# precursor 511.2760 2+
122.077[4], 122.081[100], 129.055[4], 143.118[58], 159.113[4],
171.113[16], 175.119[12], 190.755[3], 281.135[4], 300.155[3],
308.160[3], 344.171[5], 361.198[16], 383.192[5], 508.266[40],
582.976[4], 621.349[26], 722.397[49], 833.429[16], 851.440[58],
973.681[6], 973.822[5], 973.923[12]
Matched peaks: [(143.118, "a2"), (171.113, "b2"), (175.119, "y1"), (300.155, "b3"), (344.171, "y2-NH3"), (361.198, "y2"), (383.192, "b4-H2O"), (508.266, "y3"), (621.349, "y4"), (722.397, "y5"), (833.429, "y6-H2O"), (851.440, "y6")]
Potential peptides: {"GIETIFWR": "99%"}
Modified residues: none
Chemical formula: C49H72N12O12
Precursor mass error: -1.8 ppm
Intensity explained: 67%
Cleavages seen: 6 of 7

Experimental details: Derived from Spironucleus salmonicida. The study looks at the endocytic system of Giardia lamblia and related metamonads, including clathrin heavy chain (CHC) and light chain across lineages. For Spironucleus salmonicida, HA-tagged CHC interactors were identified by native (non-cross-linked) co-immunoprecipitation, with co-IPs from non-transgenic wild-type parasites as controls. The sample: extract: native anti-HA co-immunoprecipitation eluate. Enzymatic digestion was performed using trypsin. The instrument was Orbitrap Fusion Lumos.